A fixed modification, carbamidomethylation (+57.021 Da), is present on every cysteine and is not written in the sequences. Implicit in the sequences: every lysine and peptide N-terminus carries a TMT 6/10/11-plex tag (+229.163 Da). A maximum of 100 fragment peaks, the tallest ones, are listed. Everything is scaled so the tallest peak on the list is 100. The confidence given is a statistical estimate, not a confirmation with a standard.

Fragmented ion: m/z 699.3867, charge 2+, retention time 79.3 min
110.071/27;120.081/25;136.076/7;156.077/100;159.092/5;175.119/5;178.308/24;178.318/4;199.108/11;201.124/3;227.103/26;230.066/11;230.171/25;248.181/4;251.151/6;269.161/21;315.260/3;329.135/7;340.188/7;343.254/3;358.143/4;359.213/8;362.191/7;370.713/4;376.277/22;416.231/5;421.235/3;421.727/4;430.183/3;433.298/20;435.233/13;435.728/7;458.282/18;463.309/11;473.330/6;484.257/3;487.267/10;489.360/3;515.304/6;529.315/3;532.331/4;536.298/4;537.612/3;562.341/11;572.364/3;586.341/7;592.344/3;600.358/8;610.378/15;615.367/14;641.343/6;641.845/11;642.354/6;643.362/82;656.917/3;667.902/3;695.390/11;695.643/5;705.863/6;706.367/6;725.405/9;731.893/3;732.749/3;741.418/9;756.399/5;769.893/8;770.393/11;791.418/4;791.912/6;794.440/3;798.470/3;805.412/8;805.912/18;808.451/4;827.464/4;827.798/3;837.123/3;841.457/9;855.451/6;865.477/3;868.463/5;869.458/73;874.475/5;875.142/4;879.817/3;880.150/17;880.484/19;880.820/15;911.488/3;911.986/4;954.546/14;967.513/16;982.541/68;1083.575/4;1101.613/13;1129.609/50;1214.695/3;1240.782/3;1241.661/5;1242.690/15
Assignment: LDGQPELFIH
Assignment confidence: secure
Alternatives: none
Modifications: only the fixed ones
Calculated mass: 1396.7554 Da
Matched intensity: 53%
Cleavages seen: 8 of 9
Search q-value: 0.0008
Measured neutral mass: 1396.759 Da
Cleavage: one end was not made by the enzyme
Order not fixed by the main ion series: P5-E6
Fragment ions:
156.077 → y1
269.161 → y2
416.231 → y3
529.315 → y4
343.254 → b1
458.282 → b2
515.304 → b3
643.362 → b4
869.458 → b6
982.541 → b7
1129.609 → b8
1242.690 → b9
251.151 → y2-H2O
315.260 → a1
615.367 → a4
954.546 → a7
1101.613 → a8
1214.695 → a9
199.108 → internal PE-CO
227.103 → internal PE
340.188 → internal PEL
110.071 → imm(H)
120.081 → imm(F)
230.171 → tag ion

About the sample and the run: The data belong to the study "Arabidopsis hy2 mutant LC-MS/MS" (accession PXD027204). Taxon: Arabidopsis thaliana. Experimental condition: strain: Col-4; material: seedlings; genotype: wild type; medium: half-strength Murashige and Skoog, 1% sucrose, agar; fraction: 5. Protease for the digest: trypsin. Tandem mass spectra were obtained on Orbitrap Fusion Lumos by means of HCD fragmentation.